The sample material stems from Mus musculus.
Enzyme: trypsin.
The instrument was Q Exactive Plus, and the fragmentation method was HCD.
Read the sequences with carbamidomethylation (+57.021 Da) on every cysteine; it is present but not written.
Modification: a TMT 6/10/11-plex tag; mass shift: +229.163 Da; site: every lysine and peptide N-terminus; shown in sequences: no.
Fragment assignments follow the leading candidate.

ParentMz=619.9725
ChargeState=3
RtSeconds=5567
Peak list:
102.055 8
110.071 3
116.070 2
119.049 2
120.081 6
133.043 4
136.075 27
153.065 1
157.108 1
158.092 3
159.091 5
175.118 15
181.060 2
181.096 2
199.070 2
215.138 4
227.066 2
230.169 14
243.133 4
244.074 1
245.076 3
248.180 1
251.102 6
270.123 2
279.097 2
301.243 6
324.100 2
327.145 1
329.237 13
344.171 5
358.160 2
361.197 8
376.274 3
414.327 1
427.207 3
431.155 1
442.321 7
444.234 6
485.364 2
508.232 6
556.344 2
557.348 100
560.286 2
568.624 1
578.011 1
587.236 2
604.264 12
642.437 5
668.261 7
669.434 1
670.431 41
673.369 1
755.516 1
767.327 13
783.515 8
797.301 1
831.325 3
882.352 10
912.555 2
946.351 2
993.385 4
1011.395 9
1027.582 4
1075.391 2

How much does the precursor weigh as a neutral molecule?
Neutral mass: 1856.896 Da; formula: (m/z − 1.00728) × 3.

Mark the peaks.
175.12 y1; 361.20 y2; 508.23 y3; 668.26 y4; 831.33 y5; 946.35 y6; 1075.39 y7; 329.24 b1; 442.32 b2; 557.35 b3; 670.43 b4; 783.52 b5; 912.56 b6; 1027.58 b7; 157.11 y1-H2O; 158.09 y1-NH3; 344.17 y2-NH3; 444.23 y3-CH4SO; 604.26 y4-CH4SO; 767.33 y5-CH4SO; 882.35 y6-CH4SO; 1011.40 y7-CH4SO; 301.24 a1; 414.33 a2; 642.44 a4; 755.52 a5; 215.14 int LE-CO; 227.07 int ED-H2O; 243.13 int LE; 245.08 int ED; 251.10 int DY-CO; 279.10 int DY; 324.10 int YC; 358.16 int LED; 102.06 immonium E; 133.04 immonium C(cam); 136.08 immonium Y; 159.09 immonium W; 230.17 tag ion

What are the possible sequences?
VLDILEDYCM(+15.99)WR - high, 99%

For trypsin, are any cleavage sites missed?
Zero missed sites.